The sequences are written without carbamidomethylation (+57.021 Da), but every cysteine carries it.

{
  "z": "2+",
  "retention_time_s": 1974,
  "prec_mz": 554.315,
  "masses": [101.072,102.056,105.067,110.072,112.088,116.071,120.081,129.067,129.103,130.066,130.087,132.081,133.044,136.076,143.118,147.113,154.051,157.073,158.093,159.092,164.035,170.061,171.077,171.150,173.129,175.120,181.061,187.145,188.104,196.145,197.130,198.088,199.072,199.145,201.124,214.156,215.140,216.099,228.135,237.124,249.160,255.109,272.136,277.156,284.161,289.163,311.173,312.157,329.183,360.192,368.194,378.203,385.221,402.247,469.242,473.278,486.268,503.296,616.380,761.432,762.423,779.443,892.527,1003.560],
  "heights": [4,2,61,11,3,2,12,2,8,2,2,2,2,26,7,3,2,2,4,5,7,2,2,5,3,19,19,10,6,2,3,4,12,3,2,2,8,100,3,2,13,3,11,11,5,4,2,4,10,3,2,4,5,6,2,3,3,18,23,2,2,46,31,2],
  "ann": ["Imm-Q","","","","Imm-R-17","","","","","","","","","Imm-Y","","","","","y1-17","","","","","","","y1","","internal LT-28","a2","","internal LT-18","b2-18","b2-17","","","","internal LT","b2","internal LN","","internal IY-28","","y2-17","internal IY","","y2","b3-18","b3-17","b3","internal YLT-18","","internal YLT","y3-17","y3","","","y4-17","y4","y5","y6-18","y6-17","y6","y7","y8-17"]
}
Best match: SQIYLTLNR (0.99)
Calculated monoisotopic mass: 1106.6084 Da | Matched intensity: 68% | Cleavages seen: 7 of 8 | Protein's organism: Equus caballus | Observed mass: 1106.615 Da | Residues the ladder does not order: S1-Q2

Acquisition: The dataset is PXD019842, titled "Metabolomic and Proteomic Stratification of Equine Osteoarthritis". In terms of species, the sample is from Equus caballus. Protease: trypsin. The instrument used was Q Exactive.